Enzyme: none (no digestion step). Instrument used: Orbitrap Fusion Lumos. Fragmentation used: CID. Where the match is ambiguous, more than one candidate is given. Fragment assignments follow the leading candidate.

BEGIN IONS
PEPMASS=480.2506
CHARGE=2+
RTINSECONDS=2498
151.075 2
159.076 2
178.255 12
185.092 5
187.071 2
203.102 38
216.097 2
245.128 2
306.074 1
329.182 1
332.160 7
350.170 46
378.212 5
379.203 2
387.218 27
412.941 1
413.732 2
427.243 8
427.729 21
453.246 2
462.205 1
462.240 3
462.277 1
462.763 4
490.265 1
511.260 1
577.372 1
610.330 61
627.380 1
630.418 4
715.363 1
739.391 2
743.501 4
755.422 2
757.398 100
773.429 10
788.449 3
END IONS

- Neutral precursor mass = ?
  In daltons, 958.487, from (m/z − 1.00728) × 2.

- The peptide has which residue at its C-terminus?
  S, that is, serine.

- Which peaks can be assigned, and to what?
  - a2, 159.076
- y2-H2O, 185.092
- b2, 187.071
- y2, 203.102
- int FP, 245.128
- y3-H2O, 332.160
- y3, 350.170
- y7-H2O^2, 378.212
- b7^2, 379.203
- y7^2, 387.218
- y8-H2O^2, 413.732
- b8^2, 427.729
- b5, 511.260
- b6, 610.330
- b7-H2O, 739.391
- y7-H2O, 755.422
- b7, 757.398
- y7, 773.429

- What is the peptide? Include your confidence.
  DAPRAVFPS (99%)